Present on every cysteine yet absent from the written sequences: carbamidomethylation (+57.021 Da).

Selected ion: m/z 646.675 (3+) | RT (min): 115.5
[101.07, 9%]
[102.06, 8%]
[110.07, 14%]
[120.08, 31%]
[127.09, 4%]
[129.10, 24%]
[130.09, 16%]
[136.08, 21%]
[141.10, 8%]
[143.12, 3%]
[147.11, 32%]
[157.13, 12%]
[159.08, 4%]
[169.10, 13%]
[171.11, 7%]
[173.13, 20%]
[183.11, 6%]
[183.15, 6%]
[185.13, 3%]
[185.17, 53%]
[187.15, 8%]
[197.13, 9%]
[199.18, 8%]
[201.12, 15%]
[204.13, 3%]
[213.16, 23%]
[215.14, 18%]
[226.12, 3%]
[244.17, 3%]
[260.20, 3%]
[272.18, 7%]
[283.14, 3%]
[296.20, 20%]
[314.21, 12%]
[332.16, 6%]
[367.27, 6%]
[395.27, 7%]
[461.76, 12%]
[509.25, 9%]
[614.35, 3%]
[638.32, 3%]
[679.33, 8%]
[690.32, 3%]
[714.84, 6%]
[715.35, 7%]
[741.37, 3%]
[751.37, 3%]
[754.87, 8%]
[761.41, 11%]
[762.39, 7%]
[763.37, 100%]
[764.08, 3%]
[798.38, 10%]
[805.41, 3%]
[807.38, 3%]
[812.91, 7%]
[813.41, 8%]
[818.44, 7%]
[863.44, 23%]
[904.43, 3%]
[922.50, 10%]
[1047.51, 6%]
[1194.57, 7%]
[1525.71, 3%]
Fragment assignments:
m/z 147.11: y_1
m/z 818.44: y_7
m/z 1047.51: y_9
m/z 1194.57: y_10
m/z 679.33: y_11++
m/z 714.84: y_12++
m/z 763.37: y_13++
m/z 812.91: y_14++
m/z 863.44: y_15++
m/z 213.16: b_2
m/z 314.21: b_3
m/z 129.10: y_1-H2O
m/z 130.09: y_1-NH3
m/z 754.87: y_13-NH3++
m/z 296.20: b_3-H2O
m/z 395.27: b_4-H2O
m/z 185.17: a_2
m/z 141.10: int(PA-CO)
m/z 169.10: int(PA)
m/z 173.13: int(TV-CO)
m/z 183.11: int(TV-H2O)
m/z 187.15: int(IT-CO)
m/z 197.13: int(VP)
m/z 201.12: int(TV)
m/z 215.14: int(IT)
m/z 332.16: int(PAY)
m/z 101.07: imm. Q
m/z 120.08: imm. F
m/z 136.08: imm. Y
m/z 813.41: y_14++ M+1
Sequence: VITVPAYFNDSQRQATK - 0.99
Mods: none
Order taken from the database: V1-I2, N9-D10, S11-T16

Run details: Sample: Homo sapiens. Sample conditions: method: Q Exactive, LC-MS/MS. Precursor fragmentation: HCD.